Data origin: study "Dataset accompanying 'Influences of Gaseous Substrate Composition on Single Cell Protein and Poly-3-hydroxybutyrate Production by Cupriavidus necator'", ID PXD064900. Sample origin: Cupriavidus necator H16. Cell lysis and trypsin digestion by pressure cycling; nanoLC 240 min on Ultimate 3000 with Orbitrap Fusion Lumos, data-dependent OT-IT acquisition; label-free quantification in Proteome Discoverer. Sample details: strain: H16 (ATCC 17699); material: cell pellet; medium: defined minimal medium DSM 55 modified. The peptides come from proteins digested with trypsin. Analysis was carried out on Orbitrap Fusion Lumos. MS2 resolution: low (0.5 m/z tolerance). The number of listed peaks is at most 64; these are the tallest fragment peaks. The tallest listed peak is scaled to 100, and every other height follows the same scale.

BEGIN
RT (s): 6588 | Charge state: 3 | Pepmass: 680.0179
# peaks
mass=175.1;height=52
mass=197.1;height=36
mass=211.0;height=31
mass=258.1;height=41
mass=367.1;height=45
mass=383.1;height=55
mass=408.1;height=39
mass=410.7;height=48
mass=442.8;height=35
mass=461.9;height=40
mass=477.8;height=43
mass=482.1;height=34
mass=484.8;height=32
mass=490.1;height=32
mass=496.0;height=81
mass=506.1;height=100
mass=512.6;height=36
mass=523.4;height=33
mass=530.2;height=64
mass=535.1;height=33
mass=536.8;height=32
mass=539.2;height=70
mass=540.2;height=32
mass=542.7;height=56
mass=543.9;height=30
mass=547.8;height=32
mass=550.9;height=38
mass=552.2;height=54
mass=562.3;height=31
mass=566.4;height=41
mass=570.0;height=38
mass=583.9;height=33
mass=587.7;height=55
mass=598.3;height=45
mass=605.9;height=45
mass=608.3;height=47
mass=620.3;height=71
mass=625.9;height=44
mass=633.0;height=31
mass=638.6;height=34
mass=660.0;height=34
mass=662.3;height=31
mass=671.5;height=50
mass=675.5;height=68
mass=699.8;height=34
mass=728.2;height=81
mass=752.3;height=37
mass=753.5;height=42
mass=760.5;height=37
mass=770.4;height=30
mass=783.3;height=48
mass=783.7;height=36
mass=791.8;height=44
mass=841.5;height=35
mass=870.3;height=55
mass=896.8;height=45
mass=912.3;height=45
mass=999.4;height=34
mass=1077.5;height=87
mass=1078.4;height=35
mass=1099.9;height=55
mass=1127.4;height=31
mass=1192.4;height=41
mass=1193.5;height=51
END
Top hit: VSLGVQDFDPEVQQAIHR
Certainty: 99%
Elemental formula: C89H140N26O29 | Precursor mass error: +1.9 ppm | Share of listed intensity explained: 19% | Bond coverage: 8 of 17 | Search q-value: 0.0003 | Protein: Oxygen-independent coproporphyrinogen III oxidase (hemN, O34162) | Neutral mass: 2037.032 Da
Peaks accounted for: 175.1: y1 | 752.3: y6 | 1077.5: y9 | 539.2: y9²⁺ | 1192.4: y10 | 728.2: y12²⁺ | 791.8: y13²⁺ | 841.5: y14²⁺ | 870.3: y15²⁺ | 1078.4: y9 13C